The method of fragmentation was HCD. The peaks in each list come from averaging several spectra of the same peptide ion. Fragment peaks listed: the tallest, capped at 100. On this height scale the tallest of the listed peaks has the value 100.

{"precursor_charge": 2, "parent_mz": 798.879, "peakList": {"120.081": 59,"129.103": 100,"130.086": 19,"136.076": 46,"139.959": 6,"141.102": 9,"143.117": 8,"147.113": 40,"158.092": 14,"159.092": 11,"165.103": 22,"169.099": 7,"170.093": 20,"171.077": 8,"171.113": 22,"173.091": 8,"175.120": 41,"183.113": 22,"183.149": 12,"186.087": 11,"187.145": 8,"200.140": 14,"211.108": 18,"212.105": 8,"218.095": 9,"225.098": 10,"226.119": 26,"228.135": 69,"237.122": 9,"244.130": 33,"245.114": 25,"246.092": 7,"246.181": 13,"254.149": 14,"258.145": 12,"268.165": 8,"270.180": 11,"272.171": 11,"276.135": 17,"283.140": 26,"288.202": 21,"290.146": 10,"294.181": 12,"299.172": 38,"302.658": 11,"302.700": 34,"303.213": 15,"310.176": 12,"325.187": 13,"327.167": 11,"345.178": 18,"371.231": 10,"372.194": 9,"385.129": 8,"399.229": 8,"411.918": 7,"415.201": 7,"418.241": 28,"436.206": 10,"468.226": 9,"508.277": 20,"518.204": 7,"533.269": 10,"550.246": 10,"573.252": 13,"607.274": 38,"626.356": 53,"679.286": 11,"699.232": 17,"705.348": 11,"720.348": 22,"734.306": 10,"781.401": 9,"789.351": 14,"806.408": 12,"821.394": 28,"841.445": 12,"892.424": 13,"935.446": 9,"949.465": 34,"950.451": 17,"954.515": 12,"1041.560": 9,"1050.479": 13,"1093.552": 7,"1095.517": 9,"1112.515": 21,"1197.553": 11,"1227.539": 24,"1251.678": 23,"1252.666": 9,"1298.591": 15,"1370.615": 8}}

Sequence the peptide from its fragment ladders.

Since the precursor at m/z 798.879 has charge 2+, its neutral mass is 1595.743 Da.

y series, read from the C-terminus, starting from water plus a proton (19.018):
y1 147.113: +128.095 = K
y? 436.206: +289.093 = a gap that may be C + W (this step gives no order)
y? 550.246: +114.040 = N
y? 607.274: +57.028 = G
y? 720.348: +113.074 = L/I
y? 821.394: +101.046 = T
y? 892.424: +71.030 = A
y? 949.465: +57.041 = G
y? 1112.515: +163.050 = Y
y? 1227.539: +115.024 = D
y? 1298.591: +71.052 = A
Subtract the last y ion from the whole peptide (MH+): 298.16 = a gap, not read here

b ions, from the N-terminus, starting at a proton (1.007):
b2 228.135: +227.128 = a gap that may be A + R, or L/I + N, or Q + V (this step gives no order)
b3 299.172: +71.037 = A

So far the sequence reads <gap 227.128>AADYGATLGN<gap 289.093>K, with masses in place of the unread parts. Each L may be isoleucine.

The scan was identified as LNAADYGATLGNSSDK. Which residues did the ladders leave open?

227.128 = LN (calculated 227.127)
289.093 = SSD (calculated 289.091)
Calculated mass 1595.743 Da; observed 1595.743 Da.

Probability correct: 99%
Ions assigned: 129.103 = y1-H2O; 228.135 = b2; 136.076 = imm. Y; 147.113 = y1; 607.274 = y6; 299.172 = b3; 949.465 = y10; 244.130 = y2-H2O; 821.394 = y8; 245.114 = y2-NH3; 1227.539 = y12; 720.348 = y7; 1112.515 = y11; 130.086 = y1-NH3; 211.108 = b2-NH3; 1298.591 = y13; 200.140 = a2; 892.424 = y9; 705.348 = b7; 436.206 = y4; 550.246 = y5; 1095.517 = y11-NH3; 372.194 = internal-LGNS; 468.226 = b5-NH3